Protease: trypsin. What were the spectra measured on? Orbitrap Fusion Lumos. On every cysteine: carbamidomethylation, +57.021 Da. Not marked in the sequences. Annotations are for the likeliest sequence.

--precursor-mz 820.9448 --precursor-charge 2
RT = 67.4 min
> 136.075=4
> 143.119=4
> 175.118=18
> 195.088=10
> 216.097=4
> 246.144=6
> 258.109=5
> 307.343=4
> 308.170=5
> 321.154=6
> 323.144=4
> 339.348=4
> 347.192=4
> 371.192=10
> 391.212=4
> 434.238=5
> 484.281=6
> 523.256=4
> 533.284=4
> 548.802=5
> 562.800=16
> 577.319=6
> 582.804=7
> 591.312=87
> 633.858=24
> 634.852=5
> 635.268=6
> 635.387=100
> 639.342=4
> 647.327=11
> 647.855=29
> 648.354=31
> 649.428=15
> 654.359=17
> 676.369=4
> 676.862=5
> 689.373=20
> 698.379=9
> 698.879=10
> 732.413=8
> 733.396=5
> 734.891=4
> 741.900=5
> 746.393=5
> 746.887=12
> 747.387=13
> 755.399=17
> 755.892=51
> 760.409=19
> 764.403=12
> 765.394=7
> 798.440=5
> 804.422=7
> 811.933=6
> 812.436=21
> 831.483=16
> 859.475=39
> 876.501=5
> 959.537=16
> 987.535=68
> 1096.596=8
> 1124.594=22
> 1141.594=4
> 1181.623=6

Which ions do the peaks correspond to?
* 136.08 = imm(Y)
* 195.09 = int. HG
* 216.10 = int. TN
* 246.14 = y_2
* 308.17 = int. HGI
* 323.14 = int. QHG
* 347.19 = y_3
* 533.28 = b_5
* 562.80 = b_10^2
* 582.80 = b_11-NH3^2
* 591.31 = b_11^2
* 639.34 = b_12-NH3^2
* 647.33 = b_6
* 647.86 = b_12^2
* 648.35 = b_12^2 iso1
* 654.36 = y_6
* 689.37 = b_13-H2O^2
* 698.38 = b_13^2
* 698.88 = b_13^2 iso1
* 732.41 = a_7
* 746.39 = b_14-H2O^2
* 746.89 = b_14-NH3^2
* 747.39 = b_14-NH3^2 iso1
* 755.40 = b_14^2
* 760.41 = b_7
* 764.40 = y_7-H2O
* 765.39 = y_7-NH3
* 811.93 = parent-H2O^2
* 812.44 = parent-NH3^2
* 831.48 = a_8
* 859.48 = b_8
* 959.54 = a_9
* 987.54 = b_9
* 1096.60 = a_10
* 1124.59 = b_10
* 1181.62 = b_11

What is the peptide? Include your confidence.
RAAAYNLVQHGITNL
Probability correct: 99%
Competing matches: nothing close

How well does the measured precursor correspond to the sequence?
The calculated m/z comes out at 820.9470, for an error of -2.7 ppm.

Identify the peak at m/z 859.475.
m/z 859.475 is identified as b_8, representing the first 8 residues (RAAAYNLV), charge 1+.

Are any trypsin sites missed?
The number of missed sites is 1: after R1.

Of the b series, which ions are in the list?
b5, b6, b7, b8, b9, b10, b11, b12, b13 and b14.